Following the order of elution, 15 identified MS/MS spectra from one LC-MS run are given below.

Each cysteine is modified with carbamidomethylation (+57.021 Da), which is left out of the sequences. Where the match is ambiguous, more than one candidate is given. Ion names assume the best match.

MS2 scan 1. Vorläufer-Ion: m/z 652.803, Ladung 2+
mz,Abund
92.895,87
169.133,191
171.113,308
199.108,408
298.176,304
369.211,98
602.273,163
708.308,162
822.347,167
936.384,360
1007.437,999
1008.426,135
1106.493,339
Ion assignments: y6+ at 708.308 | y7+ +N at 822.347 | y8+ +N at 936.384 | y9+ +A at 1007.437 | y10+ +V at 1106.493 | y11++ +P at 602.273 | b2+ +TP at 199.108 | b3+ +V at 298.176 | b4+ +A at 369.211 | a2+ at 171.113
Peptide: TPVANNCQGSTR
P(correct): 99%
Molecular formula: C50H85N19O20S
Share of listed intensity explained: 89%
Backbone bonds with an ion: 6 of 11
Organism: Myxococcus xanthus
Precursor neutral mass: 1303.591 Da

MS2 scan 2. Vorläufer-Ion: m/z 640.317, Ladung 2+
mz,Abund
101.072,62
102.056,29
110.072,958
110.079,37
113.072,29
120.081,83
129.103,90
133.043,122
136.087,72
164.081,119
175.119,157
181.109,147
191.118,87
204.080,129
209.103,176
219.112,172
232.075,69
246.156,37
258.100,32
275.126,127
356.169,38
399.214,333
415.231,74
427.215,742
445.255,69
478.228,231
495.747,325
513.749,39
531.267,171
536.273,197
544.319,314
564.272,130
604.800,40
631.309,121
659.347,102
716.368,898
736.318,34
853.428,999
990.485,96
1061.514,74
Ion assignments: y1+ +R at 175.119 | y2+ +A at 246.156 | y4+ +AQ at 445.255 | y5+ +V at 544.319 | y6+ +D at 659.347 | y7+ +G at 716.368 | y8+ +H at 853.428 | y9+ +H at 990.485 | y9++ at 495.747 | y10+ +A at 1061.514 | y10++ at 531.267 | y11++ +F at 604.800 | b2+ +AF at 219.112 | b5+ +AHH at 564.272 | b7+ +GD at 736.318 | a2+ at 191.118 | a5+ at 536.273 | p-H2O++ at 631.309 | int AH-CO at 181.109 | int AH at 209.103 | int HH at 275.126 | int FAH at 356.169 | Q immonium at 101.072 | H immonium at 110.072 | F immonium at 120.081
Peptide: AFAHHGDVAQAR
P(correct): 99%
Molecular formula: C55H82N20O16
Share of listed intensity explained: 72%
Backbone bonds with an ion: 10 of 11
Organism: Myxococcus xanthus
Precursor neutral mass: 1278.619 Da

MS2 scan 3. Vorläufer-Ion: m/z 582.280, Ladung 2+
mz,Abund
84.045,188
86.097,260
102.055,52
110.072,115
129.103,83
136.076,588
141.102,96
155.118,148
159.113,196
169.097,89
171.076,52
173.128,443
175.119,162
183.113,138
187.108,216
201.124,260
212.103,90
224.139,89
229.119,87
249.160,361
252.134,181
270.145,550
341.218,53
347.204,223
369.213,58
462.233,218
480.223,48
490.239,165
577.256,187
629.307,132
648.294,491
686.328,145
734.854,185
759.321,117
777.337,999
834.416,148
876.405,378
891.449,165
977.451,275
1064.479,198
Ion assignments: y1+ +R at 175.119 | y3+ +AT at 347.204 | y4+ +D at 462.233 | y5+ +D at 577.256 | y6+ +A at 648.294 | y7+ +E at 777.337 | y8+ +V at 876.405 | y9+ +T at 977.451 | y10+ +S at 1064.479 | b2+ +VS at 187.108 | y7-H2O+ at 759.321 | y9-H2O++ at 480.223 | b2-H2O+ at 169.097 | b3-H2O+ at 270.145 | b4-H2O+ at 369.213 | a2+ at 159.113 | int TV-CO at 173.128 | int TV-H2O at 183.113 | int TV at 201.124 | int VE at 229.119 | E-H2O immonium at 84.045 | E immonium at 102.055
Peptide: VSTVEADDATR
P(correct): 99%
Molecular formula: C46H78N14O21
Share of listed intensity explained: 65%
Backbone bonds with an ion: 9 of 10
Organism: Myxococcus xanthus
Precursor neutral mass: 1162.545 Da

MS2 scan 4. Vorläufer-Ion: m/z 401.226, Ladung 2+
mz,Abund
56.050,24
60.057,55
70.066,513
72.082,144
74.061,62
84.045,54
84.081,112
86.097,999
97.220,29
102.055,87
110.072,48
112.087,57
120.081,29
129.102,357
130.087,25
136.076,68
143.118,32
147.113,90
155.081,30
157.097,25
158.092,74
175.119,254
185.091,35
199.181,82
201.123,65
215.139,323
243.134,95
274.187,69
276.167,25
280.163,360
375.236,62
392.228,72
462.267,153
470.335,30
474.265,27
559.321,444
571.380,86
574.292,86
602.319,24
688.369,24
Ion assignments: y1+ +R at 175.119 | y2+ +T at 276.167 | y3+ +V at 375.236 | y4+ +S at 462.267 | y5+ +P at 559.321 | y5++ at 280.163 | y6+ +E at 688.369 | b2+ +LE at 243.134 | y1-NH3+ at 158.092 | a2+ at 215.139 | int PS-CO at 157.097 | int PS at 185.091 | int VT at 201.123 | P immonium at 70.066 | V immonium at 72.082 | T immonium at 74.061 | E-H2O immonium at 84.045 | L/I immonium at 86.097 | E immonium at 102.055 | R-NH3 immonium at 112.087
Peptide: LEPSVTR
P(correct): 99%
Molecular formula: C34H60N10O12
Share of listed intensity explained: 74%
Backbone bonds with an ion: 6 of 6
Organism: Myxococcus xanthus
Precursor neutral mass: 800.437 Da

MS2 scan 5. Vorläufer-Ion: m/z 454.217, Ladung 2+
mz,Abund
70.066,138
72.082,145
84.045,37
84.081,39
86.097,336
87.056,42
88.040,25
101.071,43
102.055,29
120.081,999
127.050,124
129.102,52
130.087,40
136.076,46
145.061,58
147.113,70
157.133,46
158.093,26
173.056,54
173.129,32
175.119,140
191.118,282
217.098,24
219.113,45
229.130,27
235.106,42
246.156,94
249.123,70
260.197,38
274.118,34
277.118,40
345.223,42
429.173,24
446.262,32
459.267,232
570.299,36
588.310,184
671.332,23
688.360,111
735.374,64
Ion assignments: y1+ +R at 175.119 | y2+ +A at 246.156 | y3+ +V at 345.223 | y4+ +N at 459.267 | y5+ +E at 588.310 | y6+ +F at 735.374 | b2+ +GD at 173.056 | y1-NH3+ at 158.093 | y2-NH3+ at 229.130 | y5-H2O+ at 570.299 | a2+ at 145.061 | int FE-CO at 249.123 | int FE at 277.118 | V immonium at 72.082 | E-H2O immonium at 84.045 | N immonium at 87.056 | D immonium at 88.040 | E immonium at 102.055 | F immonium at 120.081
Peptide: GDFENVAR
P(correct): 99%
Molecular formula: C38H58N12O14
Share of listed intensity explained: 59%
Backbone bonds with an ion: 6 of 7
Organism: Myxococcus xanthus
Precursor neutral mass: 906.419 Da

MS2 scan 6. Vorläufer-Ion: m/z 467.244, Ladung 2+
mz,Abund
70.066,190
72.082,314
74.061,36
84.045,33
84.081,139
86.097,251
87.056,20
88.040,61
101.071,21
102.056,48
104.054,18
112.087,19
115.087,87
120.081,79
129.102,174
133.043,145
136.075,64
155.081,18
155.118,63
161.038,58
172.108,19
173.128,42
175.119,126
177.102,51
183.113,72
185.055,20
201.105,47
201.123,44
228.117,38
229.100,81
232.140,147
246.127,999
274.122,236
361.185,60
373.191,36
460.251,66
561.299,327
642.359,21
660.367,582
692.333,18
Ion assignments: y1+ +R at 175.119 | y2+ +G at 232.140 | y3+ +E at 361.185 | y4+ +V at 460.251 | y5+ +T at 561.299 | y6+ +V at 660.367 | b2+ +CI at 274.122 | b3+ +V at 373.191 | y6-H2O+ at 642.359 | a1+ at 133.043 | a2+ at 246.127 | int VT-CO at 173.128 | int VT-H2O at 183.113 | int VT at 201.123 | V immonium at 72.082 | T immonium at 74.061 | E-H2O immonium at 84.045 | L/I immonium at 86.097 | E immonium at 102.056 | R-NH3 immonium at 112.087
Peptide: CIVTVEGR
P(correct): 99%
Molecular formula: C38H68N12O13S
Share of listed intensity explained: 74%
Backbone bonds with an ion: 6 of 7
Organism: Myxococcus xanthus
Precursor neutral mass: 932.473 Da

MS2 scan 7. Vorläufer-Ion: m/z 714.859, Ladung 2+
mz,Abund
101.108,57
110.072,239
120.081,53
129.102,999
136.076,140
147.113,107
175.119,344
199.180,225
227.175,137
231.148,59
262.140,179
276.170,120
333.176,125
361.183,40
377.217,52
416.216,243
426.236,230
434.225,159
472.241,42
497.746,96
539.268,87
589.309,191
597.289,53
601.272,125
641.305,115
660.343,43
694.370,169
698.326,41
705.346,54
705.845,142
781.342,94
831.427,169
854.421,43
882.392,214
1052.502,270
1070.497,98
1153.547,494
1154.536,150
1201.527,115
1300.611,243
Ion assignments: y1+ +R at 175.119 | y3+ +AD at 361.183 | y6+ +YQE at 781.342 | y7+ +T at 882.392 | y9+ +GL at 1052.502 | y10+ +T at 1153.547 | y11+ +F at 1300.611 | b2+ +KF at 276.170 | b3+ +T at 377.217 | a1+ at 101.108 | p-H2O++ at 705.845 | F immonium at 120.081 | Y immonium at 136.076
Peptide: KFTGLTYQEADR
P(correct): 99%
Molecular formula: C63H97N17O21
Share of listed intensity explained: 35%
Backbone bonds with an ion: 7 of 11
Organism: Myxococcus xanthus
Precursor neutral mass: 1427.703 Da

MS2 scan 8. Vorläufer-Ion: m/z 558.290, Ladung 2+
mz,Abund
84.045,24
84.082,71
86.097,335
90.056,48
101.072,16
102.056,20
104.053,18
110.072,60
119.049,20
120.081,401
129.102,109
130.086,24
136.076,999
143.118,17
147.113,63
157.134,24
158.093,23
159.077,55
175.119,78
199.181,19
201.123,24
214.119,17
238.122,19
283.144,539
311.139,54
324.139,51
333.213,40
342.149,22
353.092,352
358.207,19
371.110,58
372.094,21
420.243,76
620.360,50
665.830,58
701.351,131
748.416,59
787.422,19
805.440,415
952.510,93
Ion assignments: y1+ +K at 147.113 | y3+ +SV at 333.213 | y4+ +S at 420.243 | y6+ +SL at 620.360 | y8+ +GA at 748.416 | y9+ +G at 805.440 | y10+ +F at 952.510 | b2+ +YF at 311.139 | y1-H2O+ at 129.102 | y1-NH3+ at 130.086 | y9-H2O+ at 787.422 | a2+ at 283.144 | int AS at 159.077 | int SL at 201.123 | K-NH3 immonium at 84.082 | L/I immonium at 86.097 | F immonium at 120.081 | Y immonium at 136.076
Peptide: YFGGASLSSVK
P(correct): 99%
Molecular formula: C51H78N12O16
Share of listed intensity explained: 75%
Backbone bonds with an ion: 7 of 10
Organism: Myxococcus xanthus
Precursor neutral mass: 1114.565 Da

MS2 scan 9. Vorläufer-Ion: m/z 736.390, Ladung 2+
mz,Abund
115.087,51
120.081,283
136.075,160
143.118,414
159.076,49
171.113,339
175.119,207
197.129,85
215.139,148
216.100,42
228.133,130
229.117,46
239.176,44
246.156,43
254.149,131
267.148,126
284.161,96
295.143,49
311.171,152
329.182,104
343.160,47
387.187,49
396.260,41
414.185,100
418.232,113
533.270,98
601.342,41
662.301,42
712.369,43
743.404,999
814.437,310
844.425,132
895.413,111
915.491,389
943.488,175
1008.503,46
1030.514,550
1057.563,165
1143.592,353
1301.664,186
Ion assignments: y1+ +R at 175.119 | y5+ at 533.270 | y7+ +PL at 743.404 | y8+ +A at 814.437 | y9+ +T at 915.491 | y10+ +D at 1030.514 | y11+ +L at 1143.592 | y13+ +GT at 1301.664 | b2+ +AV at 171.113 | b3+ +G at 228.133 | b4+ +T at 329.182 | b4-H2O+ at 311.171 | a2+ at 143.118 | int GT at 159.076 | int TL-H2O at 197.129 | int TL at 215.139 | int LD at 229.117 | int GTLD at 387.187
Peptide: AVGTLDTAPLGATER
P(correct): 99%
Molecular formula: C62H106N18O23
Share of listed intensity explained: 69%
Backbone bonds with an ion: 9 of 14
Organism: Myxococcus xanthus
Precursor neutral mass: 1470.765 Da

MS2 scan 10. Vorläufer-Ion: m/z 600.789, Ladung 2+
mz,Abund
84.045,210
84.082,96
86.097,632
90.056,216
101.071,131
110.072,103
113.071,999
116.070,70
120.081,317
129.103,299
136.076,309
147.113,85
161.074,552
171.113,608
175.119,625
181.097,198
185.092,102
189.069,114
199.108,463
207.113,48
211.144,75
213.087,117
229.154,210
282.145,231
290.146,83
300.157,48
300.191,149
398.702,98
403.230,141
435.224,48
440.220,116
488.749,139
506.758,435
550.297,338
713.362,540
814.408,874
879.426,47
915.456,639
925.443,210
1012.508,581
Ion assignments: y1+ +R at 175.119 | y2+ +D at 290.146 | y3+ +I at 403.230 | y4+ +F at 550.297 | y5+ +Y at 713.362 | y6+ +T at 814.408 | y7+ +T at 915.456 | y8+ +P at 1012.508 | y8++ at 506.758 | b2+ +GM at 189.069 | y6-H2O++ at 398.702 | a2+ at 161.074 | int PT-CO at 171.113 | int PT-H2O at 181.097 | int PT at 199.108 | int PTT-H2O at 282.145 | int PTT at 300.157 | L/I immonium at 86.097 | F immonium at 120.081 | Y immonium at 136.076
Peptide: GMPTTYFIDR
P(correct): 99%
Molecular formula: C54H81N13O16S
Share of listed intensity explained: 69%
Backbone bonds with an ion: 8 of 9
Organism: Myxococcus xanthus
Precursor neutral mass: 1199.563 Da

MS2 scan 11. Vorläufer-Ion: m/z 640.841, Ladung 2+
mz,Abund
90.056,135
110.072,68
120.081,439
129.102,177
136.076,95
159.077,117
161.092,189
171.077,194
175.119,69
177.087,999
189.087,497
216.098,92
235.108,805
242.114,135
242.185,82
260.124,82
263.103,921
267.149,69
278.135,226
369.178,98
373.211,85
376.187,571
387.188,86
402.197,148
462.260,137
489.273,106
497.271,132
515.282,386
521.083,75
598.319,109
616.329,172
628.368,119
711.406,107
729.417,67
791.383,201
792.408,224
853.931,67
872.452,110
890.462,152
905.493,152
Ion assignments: y1+ +A at 90.056 | y2+ +S at 177.087 | y3+ +T at 278.135 | y8+ at 792.408 | y9+ +I at 905.493 | b2+ +DF at 263.103 | b3+ +I at 376.187 | b4+ +I at 489.273 | b8+ at 890.462 | y2-H2O+ at 159.077 | y3-H2O+ at 260.124 | y4-H2O+ at 373.211 | b8-H2O+ at 872.452 | a2+ at 235.108 | int TS-CO at 161.092 | int TS-H2O at 171.077 | int TS at 189.087 | int IK at 242.185 | int DGTI at 387.188 | int KDGT at 402.197 | F immonium at 120.081
Peptide: DFIIKDGTITSA
P(correct): 99%
Molecular formula: C57H93N13O20
Share of listed intensity explained: 73%
Backbone bonds with an ion: 7 of 11
Organism: Myxococcus xanthus
Precursor neutral mass: 1279.667 Da

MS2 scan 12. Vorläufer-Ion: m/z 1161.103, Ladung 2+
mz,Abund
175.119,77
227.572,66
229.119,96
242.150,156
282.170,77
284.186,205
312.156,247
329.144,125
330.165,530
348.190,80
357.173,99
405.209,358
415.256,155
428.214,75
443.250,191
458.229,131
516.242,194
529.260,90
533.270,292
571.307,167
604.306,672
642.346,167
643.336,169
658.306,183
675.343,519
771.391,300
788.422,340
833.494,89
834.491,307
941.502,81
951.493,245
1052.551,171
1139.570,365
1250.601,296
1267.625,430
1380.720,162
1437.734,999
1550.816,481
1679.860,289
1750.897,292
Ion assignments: y3+ +NSK at 348.190 | y4+ +G at 405.209 | y5+ +Q at 533.270 | y6+ +A at 604.306 | y7+ +A at 675.343 | y8+ +L at 788.422 | y9+ +Y at 951.493 | y10+ +T at 1052.551 | y11+ +S at 1139.570 | y12+ +Q at 1267.625 | y13+ +I at 1380.720 | y14+ +G at 1437.734 | y15+ +I at 1550.816 | y16+ +E at 1679.860 | y17+ +A at 1750.897 | b3+ +LTD at 330.165 | b4+ +L at 443.250 | b5+ +Q at 571.307 | b6+ +A at 642.346 | b7+ +E at 771.391 | b9+ +IG at 941.502 | y5-NH3+ at 516.242 | y7-NH3+ at 658.306 | y12-NH3+ at 1250.601 | b3-H2O+ at 312.156 | a4+ at 415.256 | int DL at 229.119 | int LQ at 242.150 | int QAE at 329.144 | int DLQA at 428.214
Peptide: LTDLQAEIGIQSTYLAAQGNSK
P(correct): 99%
Molecular formula: C100H165N27O36
Share of listed intensity explained: 87%
Backbone bonds with an ion: 17 of 21
Organism: Myxococcus xanthus
Precursor neutral mass: 2320.191 Da

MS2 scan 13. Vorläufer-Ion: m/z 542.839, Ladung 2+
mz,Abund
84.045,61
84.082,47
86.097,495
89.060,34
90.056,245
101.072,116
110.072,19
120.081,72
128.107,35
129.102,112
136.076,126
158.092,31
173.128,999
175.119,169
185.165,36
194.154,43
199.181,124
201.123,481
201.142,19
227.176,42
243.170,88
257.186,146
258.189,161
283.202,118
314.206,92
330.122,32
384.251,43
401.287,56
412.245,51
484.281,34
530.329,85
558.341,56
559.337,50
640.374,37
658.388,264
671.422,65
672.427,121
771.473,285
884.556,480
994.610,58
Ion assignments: y1+ +R at 175.119 | y3+ +LI at 401.287 | y4+ +E at 530.329 | y5+ +Q at 658.388 | y6+ +L at 771.473 | y7+ +L at 884.556 | b2+ +TV at 201.123 | b3+ +L at 314.206 | y1-NH3+ at 158.092 | y5-H2O+ at 640.374 | a2+ at 173.128 | int LL-CO at 199.181 | int LL at 227.176 | E-H2O immonium at 84.045 | L/I immonium at 86.097 | Q immonium at 101.072
Peptide: TVLLQELIR
P(correct): 99%
Molecular formula: C49H89N13O14
Share of listed intensity explained: 68%
Backbone bonds with an ion: 6 of 8
Organism: Myxococcus xanthus
Precursor neutral mass: 1083.663 Da

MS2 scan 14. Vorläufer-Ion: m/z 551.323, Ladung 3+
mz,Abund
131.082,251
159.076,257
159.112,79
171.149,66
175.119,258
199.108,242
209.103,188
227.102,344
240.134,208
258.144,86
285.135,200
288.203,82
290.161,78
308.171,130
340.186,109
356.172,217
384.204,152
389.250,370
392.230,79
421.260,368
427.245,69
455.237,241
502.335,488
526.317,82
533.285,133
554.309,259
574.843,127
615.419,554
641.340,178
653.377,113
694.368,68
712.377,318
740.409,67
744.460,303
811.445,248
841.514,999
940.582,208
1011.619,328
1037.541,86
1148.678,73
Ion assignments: y1+ +R at 175.119 | y2+ +L at 288.203 | y3+ +T at 389.250 | y4+ +L at 502.335 | y5+ +L at 615.419 | y6+ +E at 744.460 | y7+ +P at 841.514 | y7++ at 421.260 | y8+ +V at 940.582 | y9+ +A at 1011.619 | y10+ +H at 1148.678 | y10++ at 574.843 | b2+ +AS at 159.076 | b3+ +V at 258.144 | b6+ +VFH at 641.340 | b7+ +A at 712.377 | b8+ +V at 811.445 | b10+ +PE at 1037.541 | b3-H2O+ at 240.134 | b7-H2O+ at 694.368 | a2+ at 131.082 | int PE-CO at 199.108 | int HA at 209.103 | int PE at 227.102 | int FH at 285.135 | int HAV at 308.171 | int PEL at 340.186 | int FHA at 356.172 | int VFH at 384.204 | int VFHA at 455.237
Peptide: ASVVFHAVPELLTLR
P(correct): 99%
Molecular formula: C77H126N20O20
Share of listed intensity explained: 88%
Backbone bonds with an ion: 12 of 14
Organism: Myxococcus xanthus
Precursor neutral mass: 1650.947 Da

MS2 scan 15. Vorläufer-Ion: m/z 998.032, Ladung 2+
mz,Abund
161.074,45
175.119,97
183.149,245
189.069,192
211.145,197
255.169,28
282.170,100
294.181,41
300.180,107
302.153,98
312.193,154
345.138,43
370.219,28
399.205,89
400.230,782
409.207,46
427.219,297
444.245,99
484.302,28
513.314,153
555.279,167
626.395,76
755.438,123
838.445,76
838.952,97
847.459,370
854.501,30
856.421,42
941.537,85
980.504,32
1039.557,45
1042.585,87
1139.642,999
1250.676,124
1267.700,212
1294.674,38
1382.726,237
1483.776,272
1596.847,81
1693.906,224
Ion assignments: y1+ +R at 175.119 | y4+ +PGA at 400.230 | y5+ +L at 513.314 | y6+ +L at 626.395 | y7+ +E at 755.438 | y8+ +V at 854.501 | y9+ +S at 941.537 | y10+ +T at 1042.585 | y11+ +P at 1139.642 | y12+ +Q at 1267.700 | y13+ +D at 1382.726 | y14+ +T at 1483.776 | y15+ +L at 1596.847 | y16+ +P at 1693.906 | y16++ at 847.459 | b2+ +GM at 189.069 | b3+ +L at 302.153 | b4+ +P at 399.205 | b8+ at 856.421 | y12-NH3+ at 1250.676 | y16-H2O++ at 838.445 | y16-NH3++ at 838.952 | a2+ at 161.074 | int LP-CO at 183.149 | int LP at 211.145 | int PLT-H2O at 294.181 | int PLT at 312.193 | int TDQ at 345.138 | int PLTD at 427.219 | int PLTDQ at 555.279
Peptide: GMLPLTDQPTSVELLPGAR
P(correct): 99%
Molecular formula: C87H147N23O28S
Share of listed intensity explained: 91%
Backbone bonds with an ion: 15 of 18
Organism: Myxococcus xanthus
Precursor neutral mass: 1994.049 Da

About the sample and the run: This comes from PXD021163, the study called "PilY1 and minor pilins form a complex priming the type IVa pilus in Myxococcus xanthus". The sample material stems from Myxococcus xanthus DK 1622. Sample details: strain: DK1622 derivative. The enzyme used for digestion was trypsin. Data acquired on Q Exactive.